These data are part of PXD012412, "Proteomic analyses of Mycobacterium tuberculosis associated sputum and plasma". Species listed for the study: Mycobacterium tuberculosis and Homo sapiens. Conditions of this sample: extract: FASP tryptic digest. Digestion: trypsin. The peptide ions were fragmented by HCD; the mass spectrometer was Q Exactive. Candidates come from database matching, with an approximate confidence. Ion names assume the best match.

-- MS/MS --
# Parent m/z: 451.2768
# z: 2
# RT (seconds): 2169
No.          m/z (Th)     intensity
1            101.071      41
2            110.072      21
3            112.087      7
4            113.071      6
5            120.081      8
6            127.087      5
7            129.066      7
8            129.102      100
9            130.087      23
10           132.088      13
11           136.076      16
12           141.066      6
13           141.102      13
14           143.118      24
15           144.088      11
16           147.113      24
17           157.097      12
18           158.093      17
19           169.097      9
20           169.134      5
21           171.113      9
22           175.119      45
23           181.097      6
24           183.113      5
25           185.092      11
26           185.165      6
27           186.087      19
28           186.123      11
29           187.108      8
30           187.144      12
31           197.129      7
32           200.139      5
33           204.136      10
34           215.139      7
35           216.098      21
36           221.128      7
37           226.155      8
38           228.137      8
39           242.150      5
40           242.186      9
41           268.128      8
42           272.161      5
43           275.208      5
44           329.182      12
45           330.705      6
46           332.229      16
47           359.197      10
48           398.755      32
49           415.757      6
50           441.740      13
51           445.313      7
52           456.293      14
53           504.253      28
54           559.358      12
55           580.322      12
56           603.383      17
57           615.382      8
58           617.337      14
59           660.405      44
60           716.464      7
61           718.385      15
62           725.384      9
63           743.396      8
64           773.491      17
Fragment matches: {"147.113": "y1 +K", "332.229": "y2 +K(cam)", "445.313": "y3 +L", "660.405": "y5 +SQ", "330.705": "y5^2", "773.491": "y6 +L", "129.066": "b2 +GA", "242.150": "b3 +L", "329.182": "b4 +S", "129.102": "y1-H2O", "130.087": "y1-NH3", "101.071": "a2", "272.161": "internal ALS"}
Plausible peptides: {"GALSQLK(cam)K": "70%"}
Measured neutral mass: 900.539 Da